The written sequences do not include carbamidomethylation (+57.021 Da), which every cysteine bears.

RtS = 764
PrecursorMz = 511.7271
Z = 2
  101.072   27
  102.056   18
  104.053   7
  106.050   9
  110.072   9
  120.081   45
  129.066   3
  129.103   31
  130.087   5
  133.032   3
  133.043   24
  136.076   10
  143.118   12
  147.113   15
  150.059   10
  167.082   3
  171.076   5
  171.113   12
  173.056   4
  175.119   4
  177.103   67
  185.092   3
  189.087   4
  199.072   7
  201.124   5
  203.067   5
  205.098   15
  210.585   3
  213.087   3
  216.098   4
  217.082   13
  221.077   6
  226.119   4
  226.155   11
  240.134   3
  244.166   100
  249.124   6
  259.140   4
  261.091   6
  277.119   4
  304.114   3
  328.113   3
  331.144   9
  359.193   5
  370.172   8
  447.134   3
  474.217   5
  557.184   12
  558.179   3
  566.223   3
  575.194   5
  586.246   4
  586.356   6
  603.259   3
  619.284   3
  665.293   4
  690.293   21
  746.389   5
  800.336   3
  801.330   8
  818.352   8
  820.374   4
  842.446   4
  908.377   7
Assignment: GFQSEDDPK (near certain, 99%)
Modifications: none | Calculated monoisotopic mass: 1021.4353 Da | Mass error: +4.3 ppm | Matched intensity: 64% | Bond coverage: 7 of 8 | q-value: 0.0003 | Peptide ends: one end was not made by the enzyme | Residues the ladder does not order: G1-F2
Annotation:
ion	m/z
y1	147.113
y2	244.166
y3	359.193
y4	474.217
y5	603.259
y6	690.293
y7	818.352
b2	205.098
y1-H2O	129.103
y1-NH3	130.087
y2-H2O	226.155
y7-H2O	800.336
y7-NH3	801.330
a2	177.103
internal-DP-CO	185.092
internal-SE-CO	189.087
internal-SE-H2O	199.072
internal-DP	213.087
internal-QS	216.098
internal-SE	217.082
internal-DDP	328.113
internal-SEDD	447.134
immonium Q	101.072
immonium E	102.056
immonium F	120.081

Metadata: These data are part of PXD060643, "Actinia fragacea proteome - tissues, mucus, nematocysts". Organism: Actinia fragacea. Sample conditions: extract: SDT buffer protein extract, trypsin digest. Digestion was done with trypsin. Fragmentation was carried out by HCD, with Q Exactive HF as the instrument.